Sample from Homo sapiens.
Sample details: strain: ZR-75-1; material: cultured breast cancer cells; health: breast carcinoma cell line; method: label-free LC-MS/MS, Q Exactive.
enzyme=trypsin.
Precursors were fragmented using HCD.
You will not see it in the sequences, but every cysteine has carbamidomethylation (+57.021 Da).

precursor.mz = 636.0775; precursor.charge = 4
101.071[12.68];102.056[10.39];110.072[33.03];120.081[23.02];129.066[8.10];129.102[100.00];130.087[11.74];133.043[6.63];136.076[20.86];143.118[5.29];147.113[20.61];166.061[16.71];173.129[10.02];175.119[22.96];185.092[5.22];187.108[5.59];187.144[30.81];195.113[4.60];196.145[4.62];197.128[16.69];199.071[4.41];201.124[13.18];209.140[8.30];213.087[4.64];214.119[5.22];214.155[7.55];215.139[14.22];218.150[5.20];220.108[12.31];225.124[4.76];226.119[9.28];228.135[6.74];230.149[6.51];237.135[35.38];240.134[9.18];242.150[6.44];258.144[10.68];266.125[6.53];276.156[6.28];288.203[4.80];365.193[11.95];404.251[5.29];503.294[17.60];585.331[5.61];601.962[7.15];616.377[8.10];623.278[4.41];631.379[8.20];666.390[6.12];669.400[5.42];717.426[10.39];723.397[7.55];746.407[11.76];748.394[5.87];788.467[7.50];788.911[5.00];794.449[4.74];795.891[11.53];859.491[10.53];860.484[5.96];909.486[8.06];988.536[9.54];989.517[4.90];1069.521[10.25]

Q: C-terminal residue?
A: Residue: lysine (K).

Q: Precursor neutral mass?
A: The value is 2540.281 Da, the product of (m/z − 1.00728) and 4.

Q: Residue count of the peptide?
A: Length: 21 residues.

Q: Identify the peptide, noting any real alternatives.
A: VHQLEDDKMDITKELDVQKEK
How sure: 99%
Lower-ranked matches: nothing close

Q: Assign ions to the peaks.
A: 101.071 [Q immonium] | 102.056 [E immonium] | 110.072 [H immonium] | 129.102 [y1-H2O] | 130.087 [y1-NH3] | 147.113 [y1] | 209.140 [a2] | 237.135 [b2] | 258.144 [y2-H2O] | 276.156 [y2] | 365.193 [b3] | 404.251 [y3] | 631.379 [y5] | 723.397 [y12++] | 746.407 [y6] | 788.911 [y13++] | 859.491 [y7] | 988.536 [y8] | 1069.521 [b18++]

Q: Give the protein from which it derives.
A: Thyroid receptor-interacting protein 11 (TRIP11, Q15643), residues 543 to 563.

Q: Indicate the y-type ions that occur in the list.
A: y1, y2, y3, y5, y6, y7, y8, y12 and y13.

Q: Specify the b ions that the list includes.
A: b2, b3 and b18.

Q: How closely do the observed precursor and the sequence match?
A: Calc. m/z 636.0771, error +0.7 ppm.